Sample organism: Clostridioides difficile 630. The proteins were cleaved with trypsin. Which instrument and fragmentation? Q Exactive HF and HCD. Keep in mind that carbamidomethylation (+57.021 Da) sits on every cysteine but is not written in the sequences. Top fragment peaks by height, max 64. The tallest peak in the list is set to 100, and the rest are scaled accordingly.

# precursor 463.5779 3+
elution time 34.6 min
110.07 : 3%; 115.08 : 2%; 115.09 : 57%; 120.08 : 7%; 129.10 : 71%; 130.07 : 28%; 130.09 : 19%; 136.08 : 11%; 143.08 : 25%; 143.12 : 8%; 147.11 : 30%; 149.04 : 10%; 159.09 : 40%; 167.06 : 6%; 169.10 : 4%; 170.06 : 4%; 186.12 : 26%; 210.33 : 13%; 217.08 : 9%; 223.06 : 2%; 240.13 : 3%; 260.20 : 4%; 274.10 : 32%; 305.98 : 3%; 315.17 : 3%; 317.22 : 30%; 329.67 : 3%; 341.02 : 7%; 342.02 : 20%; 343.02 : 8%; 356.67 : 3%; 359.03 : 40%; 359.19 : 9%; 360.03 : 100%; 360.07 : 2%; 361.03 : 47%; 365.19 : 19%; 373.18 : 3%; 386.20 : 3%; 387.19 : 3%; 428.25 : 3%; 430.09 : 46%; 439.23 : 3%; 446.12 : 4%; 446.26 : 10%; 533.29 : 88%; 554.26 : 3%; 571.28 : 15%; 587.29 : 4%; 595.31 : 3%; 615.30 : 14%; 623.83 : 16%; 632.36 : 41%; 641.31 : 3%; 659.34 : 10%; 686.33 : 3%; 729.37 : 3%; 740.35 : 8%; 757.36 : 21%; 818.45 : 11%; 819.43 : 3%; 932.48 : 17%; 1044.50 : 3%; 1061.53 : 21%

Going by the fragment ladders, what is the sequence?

The neutral mass is 1387.712 Da for the 3+ precursor at m/z 463.5779.

For the y series, read from the C-terminus and start from water plus a proton (19.018):
y1 147.11: +128.09 = K
y2 260.20: +113.09 = L/I
y3 317.22: +57.02 = G
y4 446.26: +129.04 = E
y5 533.29: +87.03 = S
y6 632.36: +99.07 = V
y7 818.45: +186.09 = W
y8 932.48: +114.03 = N
y9 1061.53: +129.05 = E
What remains between the final y ion and the whole peptide (MH+)? 327.19 = a gap of unknown composition

b ions in order from the N-terminus, measured from a proton (1.007):
b2 143.08: +142.07 = a gap consistent with A + A
b ion 571.28: +428.20 = a gap of unknown composition
b ion 757.36: +186.08 = W

b 143.08 plus y 1061.53 differs from the neutral mass plus two protons by 185.12 = possibly G + K (order not shown)

Sequence with mass gaps: <gap 142.07><gap 185.12>ENWVSEGLK. L is written for L/I.

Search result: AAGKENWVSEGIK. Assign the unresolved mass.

The gap of 142.07 is AA, calculated 142.074.
The gap of 185.12 is GK, calculated 185.116.
The whole peptide comes to 1387.710 Da, against 1387.712 measured.

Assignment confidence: 99%
Ion assignments:
  533.29 y5
  129.10 y1-H2O
  115.09 a2
  632.36 y6
  159.09 Imm-W
  274.10 int(SEG)
  317.22 y3
  147.11 y1
  186.12 int(GK)
  143.08 b2
  757.36 b7
  1061.53 y9
  130.09 y1-NH3
  932.48 y8
  623.83 y11++
  571.28 b6
  818.45 y7
  446.26 y4
  659.34 y12++
  217.08 int(SE)
  260.20 y2
  595.31 y10++
  386.20 int(AGKE)
  439.23 b5-H2O
  428.25 y4-H2O
  315.17 int(GKE)
  387.19 int(SEGI)
  729.37 a7
  554.26 b6-NH3
  1044.50 y9-NH3